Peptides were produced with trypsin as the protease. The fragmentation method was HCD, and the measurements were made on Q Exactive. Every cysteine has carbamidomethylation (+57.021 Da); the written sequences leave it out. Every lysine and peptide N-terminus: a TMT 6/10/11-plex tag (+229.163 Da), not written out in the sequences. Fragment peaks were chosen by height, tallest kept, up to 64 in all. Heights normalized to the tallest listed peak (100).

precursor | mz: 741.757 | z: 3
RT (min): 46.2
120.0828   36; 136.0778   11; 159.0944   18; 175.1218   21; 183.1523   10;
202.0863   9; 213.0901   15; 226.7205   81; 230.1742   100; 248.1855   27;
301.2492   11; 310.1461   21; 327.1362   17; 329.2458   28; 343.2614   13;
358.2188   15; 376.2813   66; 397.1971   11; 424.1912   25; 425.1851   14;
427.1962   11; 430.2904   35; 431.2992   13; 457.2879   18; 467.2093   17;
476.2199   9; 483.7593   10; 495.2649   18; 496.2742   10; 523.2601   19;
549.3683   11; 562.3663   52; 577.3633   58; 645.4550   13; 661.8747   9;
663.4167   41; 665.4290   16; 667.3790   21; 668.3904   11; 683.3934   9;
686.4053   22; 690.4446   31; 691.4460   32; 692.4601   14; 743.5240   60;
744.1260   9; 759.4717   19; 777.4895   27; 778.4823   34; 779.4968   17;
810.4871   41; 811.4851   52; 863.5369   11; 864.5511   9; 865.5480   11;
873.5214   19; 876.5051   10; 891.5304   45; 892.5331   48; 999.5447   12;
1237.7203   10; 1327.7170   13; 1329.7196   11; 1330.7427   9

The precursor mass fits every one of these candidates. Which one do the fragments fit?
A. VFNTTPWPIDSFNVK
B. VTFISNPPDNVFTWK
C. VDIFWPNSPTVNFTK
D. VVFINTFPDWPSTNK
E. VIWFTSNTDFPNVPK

VTFISNPPDNVFTWK (B).

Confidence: 0.98
Peak identities: [(230.1742, "intact tag"), (376.2813, "y1"), (577.3633, "b3"), (562.3663, "y2"), (892.5331, "y5-NH3"), (891.5304, "b6"), (663.4167, "y3"), (810.4871, "y4"), (120.0828, "immonium F"), (430.2904, "b2"), (690.4446, "b4"), (329.2458, "b1"), (777.4895, "b5"), (424.1912, "NPPD internal"), (310.1461, "PPD internal"), (873.5214, "b6-H2O"), (759.4717, "b5-H2O"), (523.2601, "PPDNV internal"), (159.0944, "immonium W"), (327.1362, "PDN internal"), (431.2992, "b2 isotope"), (301.2492, "a1"), (549.3683, "a3"), (863.5369, "a6"), (864.5511, "a6 isotope"), (476.2199, "DNVF internal")]